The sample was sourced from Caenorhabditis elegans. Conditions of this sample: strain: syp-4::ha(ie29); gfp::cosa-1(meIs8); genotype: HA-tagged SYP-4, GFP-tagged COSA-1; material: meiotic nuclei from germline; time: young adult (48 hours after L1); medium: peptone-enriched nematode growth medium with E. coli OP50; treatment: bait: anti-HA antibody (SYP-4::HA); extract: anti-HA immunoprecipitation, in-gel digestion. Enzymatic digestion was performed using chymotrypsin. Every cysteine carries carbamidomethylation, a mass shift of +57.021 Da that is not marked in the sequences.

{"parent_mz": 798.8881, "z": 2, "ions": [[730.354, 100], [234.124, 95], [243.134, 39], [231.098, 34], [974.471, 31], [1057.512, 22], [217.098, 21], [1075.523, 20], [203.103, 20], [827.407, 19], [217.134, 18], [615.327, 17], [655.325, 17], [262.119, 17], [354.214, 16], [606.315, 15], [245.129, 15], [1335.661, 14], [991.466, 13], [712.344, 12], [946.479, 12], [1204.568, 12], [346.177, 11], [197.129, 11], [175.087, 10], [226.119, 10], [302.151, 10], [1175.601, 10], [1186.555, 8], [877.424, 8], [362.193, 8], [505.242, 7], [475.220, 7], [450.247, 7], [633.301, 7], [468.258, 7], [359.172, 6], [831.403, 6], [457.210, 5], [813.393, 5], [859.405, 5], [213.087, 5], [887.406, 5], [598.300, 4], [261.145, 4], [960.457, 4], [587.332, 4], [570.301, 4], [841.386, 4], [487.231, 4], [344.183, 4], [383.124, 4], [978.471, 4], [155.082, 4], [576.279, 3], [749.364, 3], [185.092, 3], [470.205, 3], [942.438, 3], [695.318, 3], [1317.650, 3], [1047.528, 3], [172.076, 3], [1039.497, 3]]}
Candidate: NFPGAKNFDPFTEL
Est. probability: 99%
Mods: none
Calculated monoisotopic mass: 1595.7620 Da
Intensity explained: 42%
Protein match: Glutamate dehydrogenase (gdh-1, Q23621)
Taxon: Caenorhabditis elegans
Cleavage: one end was not made by the enzyme
Residues the ladder does not order: N1-F2, G4-A5, N7-D9, P10-F11, E13-L14
Fragment annotation: 261.145 -> y2; 362.193 -> y3; 606.315 -> y5; 1335.661 -> y12; 262.119 -> b2; 359.172 -> b3; 487.231 -> b5; 615.327 -> b6; 991.466 -> b9; 243.134 -> y2-H2O; 344.183 -> y3-H2O; 1317.650 -> y12-H2O; 470.205 -> b5-NH3; 598.300 -> b6-NH3; 712.344 -> b7-NH3; 859.405 -> b8-NH3; 234.124 -> a2; 587.332 -> a6; 226.119 -> internal PGA; 302.151 -> internal FPG; 346.177 -> internal PFT; 354.214 -> internal PGAK; 468.258 -> internal PGAKN; 475.220 -> internal PFTE; 505.242 -> internal KNFD